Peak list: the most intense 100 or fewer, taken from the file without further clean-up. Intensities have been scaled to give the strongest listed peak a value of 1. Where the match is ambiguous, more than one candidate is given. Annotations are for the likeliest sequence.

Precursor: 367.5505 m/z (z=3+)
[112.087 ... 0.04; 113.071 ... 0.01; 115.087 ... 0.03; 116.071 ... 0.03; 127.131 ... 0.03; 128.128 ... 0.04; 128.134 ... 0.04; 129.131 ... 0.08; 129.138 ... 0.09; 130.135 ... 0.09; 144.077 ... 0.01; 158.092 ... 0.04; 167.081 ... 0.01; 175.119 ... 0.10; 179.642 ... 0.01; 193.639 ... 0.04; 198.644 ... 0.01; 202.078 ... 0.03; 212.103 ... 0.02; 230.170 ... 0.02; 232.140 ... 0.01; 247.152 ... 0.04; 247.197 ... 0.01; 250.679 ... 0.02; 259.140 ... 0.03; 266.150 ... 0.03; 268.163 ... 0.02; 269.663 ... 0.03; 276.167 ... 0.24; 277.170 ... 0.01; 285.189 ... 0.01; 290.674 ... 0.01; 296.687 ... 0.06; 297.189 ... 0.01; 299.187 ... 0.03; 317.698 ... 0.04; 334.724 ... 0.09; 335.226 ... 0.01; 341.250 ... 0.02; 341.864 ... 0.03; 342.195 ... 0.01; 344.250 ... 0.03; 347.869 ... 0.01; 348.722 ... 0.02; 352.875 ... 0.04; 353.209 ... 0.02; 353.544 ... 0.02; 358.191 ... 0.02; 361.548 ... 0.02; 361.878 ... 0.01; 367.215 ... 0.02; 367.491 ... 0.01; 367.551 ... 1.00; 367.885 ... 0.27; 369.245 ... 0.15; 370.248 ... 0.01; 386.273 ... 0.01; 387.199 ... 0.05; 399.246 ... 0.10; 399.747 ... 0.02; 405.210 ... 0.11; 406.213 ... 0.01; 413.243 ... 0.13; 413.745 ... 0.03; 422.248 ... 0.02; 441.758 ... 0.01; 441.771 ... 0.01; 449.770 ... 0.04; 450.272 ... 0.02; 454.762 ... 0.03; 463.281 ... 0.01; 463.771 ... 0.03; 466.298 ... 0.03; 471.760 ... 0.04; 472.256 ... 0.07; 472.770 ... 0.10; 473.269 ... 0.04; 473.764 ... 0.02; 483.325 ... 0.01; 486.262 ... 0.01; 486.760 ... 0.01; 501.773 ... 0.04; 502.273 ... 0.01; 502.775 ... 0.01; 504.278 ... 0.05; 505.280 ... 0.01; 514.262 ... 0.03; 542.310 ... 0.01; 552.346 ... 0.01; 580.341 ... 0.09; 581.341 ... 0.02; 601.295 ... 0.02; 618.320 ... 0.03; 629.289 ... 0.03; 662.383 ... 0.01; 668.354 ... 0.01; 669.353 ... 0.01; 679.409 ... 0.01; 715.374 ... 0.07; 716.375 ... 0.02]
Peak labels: y1 +R at 175.119 | y2 +T at 276.167 | y3 +E at 405.210 | y4 +V at 504.278 | y5 +N at 618.320 | y6 +P at 715.374 | y6(2+) at 358.191 | b1 +(tmt)-R at 386.273 | b1(2+) at 193.639 | b2 +P at 483.325 | b3(2+) +N at 299.187 | b4(2+) +V at 348.722 | b5(2+) +E at 413.243 | b6(2+) +T at 463.771 | y1-NH3 at 158.092 | y2-NH3 at 259.140 | y3-H2O at 387.199 | y5-NH3 at 601.295 | b2-NH3 at 466.298 | b3-NH3 at 580.341 | b3-NH3(2+) at 290.674 | b4-NH3 at 679.409 | b6-H2O(2+) at 454.762 | prec-H2O(3+) at 361.548 | prec-NH3(3+) at 361.878 | prec(3+) at 367.551 | internal PN at 212.103 | imm. R-NH3 at 112.087 | cleaved tag at 230.170 | reporter at 127.131 | reporter at 128.128 | reporter at 128.134 | reporter at 129.131 | reporter at 129.138 | reporter at 130.135 | y2 iso1 at 277.170 | prec(3+) iso1 at 367.885 | y3 iso1 at 406.213 | b5(2+) iso1 at 413.745 | y4 iso1 at 505.280 | b3-NH3 iso1 at 581.341 | y6 iso1 at 716.375
ID: (tmt)-RPNVETR
Confidence in the match: very strong, 99%
Lower-ranked matches: -
Modifications: a TMT 6/10/11-plex tag on the N-terminus
Molecular formula: C43[13C]4H82N15[15N]O14
Monoisotopic mass: 1099.6301 Da
Bonds covered: 6 of 6
Stretches of unproven order: none

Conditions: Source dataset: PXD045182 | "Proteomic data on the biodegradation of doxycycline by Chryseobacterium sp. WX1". The origin of the sample is Chryseobacterium sp. P567. Proteins were subjected to digestion with trypsin. Spectra were acquired by HCD fragmentation; the instrument was Orbitrap Exploris 480.